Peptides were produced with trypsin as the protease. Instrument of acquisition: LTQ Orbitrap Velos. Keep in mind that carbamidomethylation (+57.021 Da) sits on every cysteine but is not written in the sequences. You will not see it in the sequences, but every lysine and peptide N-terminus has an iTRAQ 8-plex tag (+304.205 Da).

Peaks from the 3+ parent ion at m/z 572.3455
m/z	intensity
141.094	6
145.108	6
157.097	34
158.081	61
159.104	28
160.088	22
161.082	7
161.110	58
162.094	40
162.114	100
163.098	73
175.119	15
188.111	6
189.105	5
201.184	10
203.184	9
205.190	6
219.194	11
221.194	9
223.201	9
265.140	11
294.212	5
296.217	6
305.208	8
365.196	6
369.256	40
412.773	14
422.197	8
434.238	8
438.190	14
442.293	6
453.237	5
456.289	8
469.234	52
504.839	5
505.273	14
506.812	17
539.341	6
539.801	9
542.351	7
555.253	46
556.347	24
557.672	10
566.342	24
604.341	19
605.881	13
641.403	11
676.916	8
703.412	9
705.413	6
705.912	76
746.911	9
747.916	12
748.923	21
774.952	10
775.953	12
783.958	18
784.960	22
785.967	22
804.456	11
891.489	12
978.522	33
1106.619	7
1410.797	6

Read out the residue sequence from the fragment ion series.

The precursor at m/z 572.3455 with charge 3+ has a neutral mass of 1714.015 Da.

From the C-terminus, the y series, with water plus one proton (19.018) as its origin:
y1 175.119: +156.101 = R
y? 434.238: +259.119 = a gap (could be C(+57.02) + V, or M + Q, in either order)
y? 505.273: +71.035 = A
y? 604.341: +99.068 = V
y? 703.412: +99.071 = V
y? 804.456: +101.044 = T
y? 891.489: +87.033 = S
y? 978.522: +87.033 = S
Last y ion to MH+: 736.50 = K(+304.21) with the terminal +304.21

Sequence with mass gaps: KSSTVVA<259.119>R.

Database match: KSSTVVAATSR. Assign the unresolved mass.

The gap of 259.119 is ATS, calculated 259.117.
Peptide mass: 1714.020 Da (calculated).

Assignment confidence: almost certain, 99%
Peak identities:
| m/z | ion |
|---|---|
| 369.256 | b1^2 |
| 978.522 | y10 |
| 566.342 | precursor-H2O^3 |
| 556.347 | b5^2 |
| 604.341 | y6 |
| 506.812 | b4^2 |
| 175.119 | y1 |
| 412.773 | b2^2 |
| 505.273 | y5 |
| 605.881 | b6^2 |
| 891.489 | y9 |
| 641.403 | b7^2 |
| 804.456 | y8 |
| 703.412 | y7 |
| 456.289 | b3^2 |
| 676.916 | b8^2 |
| 434.238 | y4 |